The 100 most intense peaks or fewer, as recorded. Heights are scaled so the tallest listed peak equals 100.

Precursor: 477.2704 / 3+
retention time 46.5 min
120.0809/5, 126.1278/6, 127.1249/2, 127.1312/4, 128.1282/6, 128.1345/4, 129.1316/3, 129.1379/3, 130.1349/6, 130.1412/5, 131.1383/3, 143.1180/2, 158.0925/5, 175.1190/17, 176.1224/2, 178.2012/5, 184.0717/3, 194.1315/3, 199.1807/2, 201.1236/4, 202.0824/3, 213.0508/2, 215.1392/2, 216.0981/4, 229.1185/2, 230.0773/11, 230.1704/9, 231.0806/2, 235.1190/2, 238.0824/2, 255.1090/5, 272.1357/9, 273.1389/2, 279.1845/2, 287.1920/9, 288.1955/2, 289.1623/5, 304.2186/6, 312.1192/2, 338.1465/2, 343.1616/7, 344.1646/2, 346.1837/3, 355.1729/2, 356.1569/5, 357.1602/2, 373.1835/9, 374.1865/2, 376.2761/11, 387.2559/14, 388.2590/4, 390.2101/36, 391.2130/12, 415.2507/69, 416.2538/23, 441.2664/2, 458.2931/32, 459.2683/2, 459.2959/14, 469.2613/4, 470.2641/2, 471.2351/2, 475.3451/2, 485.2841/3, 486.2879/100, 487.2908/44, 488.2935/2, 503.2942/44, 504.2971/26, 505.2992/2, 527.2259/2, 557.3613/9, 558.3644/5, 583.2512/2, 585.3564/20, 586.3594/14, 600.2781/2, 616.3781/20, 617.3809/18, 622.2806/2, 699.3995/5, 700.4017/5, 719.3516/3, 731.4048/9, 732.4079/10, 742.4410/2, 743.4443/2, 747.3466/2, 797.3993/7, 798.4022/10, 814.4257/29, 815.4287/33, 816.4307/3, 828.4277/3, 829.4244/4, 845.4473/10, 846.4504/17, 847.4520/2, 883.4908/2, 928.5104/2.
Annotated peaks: 126.1278 (tag reporter); 127.1249 (tag reporter); 127.1312 (tag reporter); 128.1282 (tag reporter); 128.1345 (tag reporter); 129.1316 (tag reporter); 129.1379 (tag reporter); 130.1349 (tag reporter); 130.1412 (tag reporter); 131.1383 (tag reporter); 158.0925 (y1-NH3); 175.1190 (y1); 176.1224 (y1 13C); 201.1236 (int DL-CO); 202.0824 (int ND-CO); 215.1392 (int IT); 216.0981 (int TN); 229.1185 (int DL); 230.0773 (int ND); 230.1704 (tag ion); 231.0806 (int ND 13C); 272.1357 (y2-NH3); 273.1389 (y2-NH3 13C); 287.1920 (b1); 288.1955 (b1 13C); 289.1623 (y2); 343.1616 (int NDL); 344.1646 (int NDL 13C); 373.1835 (y3-NH3); 374.1865 (y3-NH3 13C); 387.2559 (a2); 388.2590 (a2 13C); 390.2101 (y3); 391.2130 (y3 13C); 415.2507 (b2); 416.2538 (b2 13C); 458.2931 (a3); 459.2959 (a3 13C); 469.2613 (b3-NH3); 470.2641 (b3-NH3 13C); 485.2841 (y4-H2O); 486.2879 (b3); 487.2908 (b3 13C); 488.2935 (b3 13C2); 503.2942 (y4); 504.2971 (y4 13C); 505.2992 (y4 13C2); 557.3613 (a4); 558.3644 (a4 13C); 585.3564 (b4); 586.3594 (b4 13C); 616.3781 (y5); 699.3995 (b5); 731.4048 (y6); 797.3993 (b6-NH3); 814.4257 (b6); 828.4277 (y7-NH3); 845.4473 (y7)
Proposed peptide: [TMT6plex]-GQAVNDLITNR
Certainty: very high, 99%
Modifications: a TMT 6/10/11-plex tag on the N-terminus
Elemental formula: C57[13C]4H105N18[15N]O20
Calculated monoisotopic mass: 1428.7888 Da
Precursor error: +0.4 ppm
Share of listed intensity explained: 79%
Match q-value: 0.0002
Source protein: Carboxylesterase 1F (Ces1f, Q91WU0)
Residues: 94-104
Observed mass: 1428.789 Da
Residues the ladder does not order: none

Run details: The analysed material came from Mus musculus. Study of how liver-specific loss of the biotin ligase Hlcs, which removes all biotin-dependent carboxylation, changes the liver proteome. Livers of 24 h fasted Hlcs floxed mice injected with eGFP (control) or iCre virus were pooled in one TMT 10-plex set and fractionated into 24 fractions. Sample details: run type: fraction series; material: liver; genotype: Hlcs floxed; time: 24 h fasted; tmt mix: eGFP-injected control and iCre-injected Hlcs liver knockout; fraction: 13. Proteolysis was carried out with trypsin. The peptide ions were fragmented by HCD; the mass spectrometer was Orbitrap Fusion Lumos.